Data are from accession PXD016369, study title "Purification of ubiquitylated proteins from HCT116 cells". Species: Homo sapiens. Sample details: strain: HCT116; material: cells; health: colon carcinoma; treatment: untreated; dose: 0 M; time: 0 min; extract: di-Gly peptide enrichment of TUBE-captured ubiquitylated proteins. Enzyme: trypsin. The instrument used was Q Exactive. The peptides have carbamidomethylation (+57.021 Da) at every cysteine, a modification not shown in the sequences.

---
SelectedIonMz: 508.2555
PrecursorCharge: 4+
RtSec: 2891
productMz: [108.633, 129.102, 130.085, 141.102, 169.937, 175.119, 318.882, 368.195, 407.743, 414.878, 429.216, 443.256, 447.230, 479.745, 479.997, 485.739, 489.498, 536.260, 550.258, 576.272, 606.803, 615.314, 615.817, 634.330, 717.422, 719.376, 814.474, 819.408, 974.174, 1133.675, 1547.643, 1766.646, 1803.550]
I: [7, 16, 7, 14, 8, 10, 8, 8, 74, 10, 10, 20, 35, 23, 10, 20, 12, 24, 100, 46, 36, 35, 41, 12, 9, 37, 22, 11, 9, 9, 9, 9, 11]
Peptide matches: {"IRRDEEGNEIK(+114.04)ESNAR": "90%"}
Chemical formula: C80H136N30O32; Share of listed intensity explained: 36%; Cleavages seen: 6 of 15; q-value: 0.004; Species: Homo sapiens; Measured neutral mass: 2028.993 Da; Order not fixed by the main ion series: I1-N8, S13-A15
Matched peaks:
* 175.12 = y1
* 447.23 = y4
* 576.27 = y5
* 485.74 = b8++
* 550.26 = b9++
* 606.80 = b10++
* 429.22 = y4-H2O